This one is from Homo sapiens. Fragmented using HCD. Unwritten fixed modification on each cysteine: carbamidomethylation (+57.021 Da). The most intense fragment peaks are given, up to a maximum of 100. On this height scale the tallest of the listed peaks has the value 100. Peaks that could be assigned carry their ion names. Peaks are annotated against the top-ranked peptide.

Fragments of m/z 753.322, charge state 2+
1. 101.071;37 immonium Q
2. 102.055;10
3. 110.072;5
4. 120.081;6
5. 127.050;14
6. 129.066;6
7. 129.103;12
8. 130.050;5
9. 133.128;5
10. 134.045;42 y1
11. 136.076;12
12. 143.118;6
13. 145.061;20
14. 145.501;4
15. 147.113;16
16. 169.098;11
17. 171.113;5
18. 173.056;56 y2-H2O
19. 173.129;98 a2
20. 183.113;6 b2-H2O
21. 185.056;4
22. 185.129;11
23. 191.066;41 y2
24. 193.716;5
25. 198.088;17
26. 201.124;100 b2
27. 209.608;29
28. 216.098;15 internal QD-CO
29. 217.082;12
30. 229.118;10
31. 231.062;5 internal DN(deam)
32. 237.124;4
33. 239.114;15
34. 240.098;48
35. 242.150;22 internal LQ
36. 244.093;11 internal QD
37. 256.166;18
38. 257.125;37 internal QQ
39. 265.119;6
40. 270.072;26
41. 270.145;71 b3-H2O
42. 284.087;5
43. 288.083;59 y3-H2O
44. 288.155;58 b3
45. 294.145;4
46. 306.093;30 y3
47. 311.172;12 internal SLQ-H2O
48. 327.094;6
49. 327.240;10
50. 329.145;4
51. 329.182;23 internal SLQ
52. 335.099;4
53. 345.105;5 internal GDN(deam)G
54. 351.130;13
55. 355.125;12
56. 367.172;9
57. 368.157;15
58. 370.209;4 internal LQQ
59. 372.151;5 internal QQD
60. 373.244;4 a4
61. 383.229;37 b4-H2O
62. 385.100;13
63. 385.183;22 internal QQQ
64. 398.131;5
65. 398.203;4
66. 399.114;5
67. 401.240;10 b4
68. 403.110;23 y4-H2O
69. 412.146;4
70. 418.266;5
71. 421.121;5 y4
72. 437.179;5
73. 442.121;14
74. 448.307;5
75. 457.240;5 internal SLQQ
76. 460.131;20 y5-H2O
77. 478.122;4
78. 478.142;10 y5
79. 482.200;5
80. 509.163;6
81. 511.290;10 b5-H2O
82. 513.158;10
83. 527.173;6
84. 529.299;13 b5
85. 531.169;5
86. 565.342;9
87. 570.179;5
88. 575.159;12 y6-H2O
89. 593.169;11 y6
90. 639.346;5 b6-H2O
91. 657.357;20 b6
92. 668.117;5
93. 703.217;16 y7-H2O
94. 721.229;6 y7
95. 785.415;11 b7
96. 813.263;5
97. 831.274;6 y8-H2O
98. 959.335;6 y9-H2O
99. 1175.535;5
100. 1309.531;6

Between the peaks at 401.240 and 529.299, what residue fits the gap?
The difference is 128.059, which corresponds to glutamine (Q), residue mass 128.059.

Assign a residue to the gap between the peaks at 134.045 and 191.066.
It works out to 57.021, which fits glycine (G) (residue mass 57.021).

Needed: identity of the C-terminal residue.
Aspartate, D.

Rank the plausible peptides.
#1 SLSLQQQQDGDN(deam)GD - 99%